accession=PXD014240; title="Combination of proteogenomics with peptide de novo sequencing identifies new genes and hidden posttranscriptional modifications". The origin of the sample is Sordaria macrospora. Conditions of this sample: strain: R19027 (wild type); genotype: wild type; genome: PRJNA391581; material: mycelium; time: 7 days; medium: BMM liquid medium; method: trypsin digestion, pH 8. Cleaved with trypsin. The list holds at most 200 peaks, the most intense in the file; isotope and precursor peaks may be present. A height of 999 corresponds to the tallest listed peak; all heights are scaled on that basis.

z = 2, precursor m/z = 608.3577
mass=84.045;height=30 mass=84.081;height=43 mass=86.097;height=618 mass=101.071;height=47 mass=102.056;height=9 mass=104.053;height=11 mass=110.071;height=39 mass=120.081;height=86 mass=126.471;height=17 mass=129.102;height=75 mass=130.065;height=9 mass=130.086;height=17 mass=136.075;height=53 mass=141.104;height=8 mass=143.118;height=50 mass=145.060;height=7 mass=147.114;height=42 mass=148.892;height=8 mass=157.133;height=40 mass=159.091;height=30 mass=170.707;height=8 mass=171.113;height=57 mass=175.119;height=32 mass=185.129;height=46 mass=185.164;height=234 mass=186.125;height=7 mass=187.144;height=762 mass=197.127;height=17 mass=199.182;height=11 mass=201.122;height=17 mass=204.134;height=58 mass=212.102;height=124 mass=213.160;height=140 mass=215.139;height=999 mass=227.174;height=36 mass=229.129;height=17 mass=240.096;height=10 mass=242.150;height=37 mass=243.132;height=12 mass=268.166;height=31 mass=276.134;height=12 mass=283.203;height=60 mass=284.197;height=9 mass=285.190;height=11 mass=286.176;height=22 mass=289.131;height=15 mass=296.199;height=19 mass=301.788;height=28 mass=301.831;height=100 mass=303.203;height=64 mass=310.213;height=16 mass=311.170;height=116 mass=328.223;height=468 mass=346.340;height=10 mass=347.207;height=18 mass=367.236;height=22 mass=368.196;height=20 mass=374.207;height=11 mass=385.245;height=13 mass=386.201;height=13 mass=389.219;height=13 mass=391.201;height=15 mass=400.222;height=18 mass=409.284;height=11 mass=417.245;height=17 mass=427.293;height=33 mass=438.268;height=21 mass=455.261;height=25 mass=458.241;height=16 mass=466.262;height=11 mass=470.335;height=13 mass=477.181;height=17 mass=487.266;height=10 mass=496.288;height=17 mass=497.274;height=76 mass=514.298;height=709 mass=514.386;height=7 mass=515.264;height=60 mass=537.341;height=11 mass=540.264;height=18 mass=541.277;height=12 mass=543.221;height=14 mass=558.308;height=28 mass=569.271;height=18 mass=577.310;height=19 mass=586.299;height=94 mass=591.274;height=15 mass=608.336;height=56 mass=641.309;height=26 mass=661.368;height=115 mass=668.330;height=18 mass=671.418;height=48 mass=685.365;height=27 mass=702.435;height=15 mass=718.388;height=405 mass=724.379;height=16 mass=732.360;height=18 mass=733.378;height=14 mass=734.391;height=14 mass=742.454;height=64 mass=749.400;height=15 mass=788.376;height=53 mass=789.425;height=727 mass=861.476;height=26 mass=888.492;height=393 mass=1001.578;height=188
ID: TLLVAGFPNVGK
Match probability: 99%
Modified residues: none
Formula: C57H94N14O15
Precursor mass error: -1.2 ppm
Intensity explained: 80%
Bonds covered: 10 of 11
From protein: Nucleolar GTP-binding protein 1 (SMACR_01700, A0A8S8ZYM8)
Position in protein: 167-178
Residues the ladder does not order: T1-L2
Peak identities: y1 +K (147.114), y2 +G (204.134), y3 +V (303.203), y4 +N (417.245), y5 +P (514.298), y6 +F (661.368), y7 +G (718.388), y8 +A (789.425), y9 +V (888.492), y10 +L (1001.578), b2 +TL (215.139), b3 +L (328.223), b4 +V (427.293), y1-H2O (129.102), y1-NH3 (130.086), y2-H2O (186.125), y3-H2O (285.190), y3-NH3 (286.176), y4-NH3 (400.222), y5-NH3 (497.274), b2-H2O (197.127), b3-H2O (310.213), b4-H2O (409.284), b6-H2O (537.341), a2 (187.144), internal VA-CO (143.118), internal VA (171.113), internal LV-CO (185.164), internal LL-CO (199.182), internal PN (212.102), internal LV (213.160), internal LL (227.174), internal AGF (276.134), internal LVA (284.197), internal PNV (311.170), internal PNVG (368.196), internal FPNV (458.241), imm. K-NH3 (84.081), imm. L/I (86.097), imm. F (120.081)